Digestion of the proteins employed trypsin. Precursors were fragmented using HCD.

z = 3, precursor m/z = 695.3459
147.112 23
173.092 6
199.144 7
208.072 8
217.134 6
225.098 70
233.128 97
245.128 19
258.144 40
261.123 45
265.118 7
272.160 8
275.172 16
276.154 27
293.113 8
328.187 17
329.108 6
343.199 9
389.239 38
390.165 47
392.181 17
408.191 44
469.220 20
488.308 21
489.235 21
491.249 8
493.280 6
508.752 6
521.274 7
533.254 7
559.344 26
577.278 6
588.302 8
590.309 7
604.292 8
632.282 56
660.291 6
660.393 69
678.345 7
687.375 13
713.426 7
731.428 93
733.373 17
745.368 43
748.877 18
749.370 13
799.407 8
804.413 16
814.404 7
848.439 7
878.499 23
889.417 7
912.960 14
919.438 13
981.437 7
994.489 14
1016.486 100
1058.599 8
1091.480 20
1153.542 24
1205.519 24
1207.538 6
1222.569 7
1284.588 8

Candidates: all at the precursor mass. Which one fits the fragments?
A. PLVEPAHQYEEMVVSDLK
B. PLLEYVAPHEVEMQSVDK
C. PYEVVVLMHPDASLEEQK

It's C: PYEVVVLMHPDASLEEQK.

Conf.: 90%
Peak assignments: 147.11 y(1), 233.13 a(2), 258.14 y(2)-NH3, 261.12 b(2), 272.16 internal ASL, 275.17 y(2), 328.19 internal EVV, 390.17 b(3), 392.18 internal YEV, 489.24 b(4), 491.25 internal YEVV, 508.75 y(9) 2+, 533.25 y(4), 577.28 y(10) 2+, 588.30 b(5), 687.38 b(6), 733.37 y(6), 748.88 y(13) 2+, 804.41 y(7), 919.44 y(8), 1016.49 y(9), 1153.54 y(10), 1284.59 y(11)
Likely also present: SHPFYISGSDNFATAVIEK/3 at m/z 695.01, with 225.10 b(2), 276.15 y(2), 389.24 y(3), 469.22 b(4), 488.31 y(4), 559.34 y(5), 632.28 b(5), 660.39 y(6), 731.43 y(7), 745.37 b(6), 878.50 y(8), 889.42 b(8), 1091.48 b(10), 1205.52 b(11)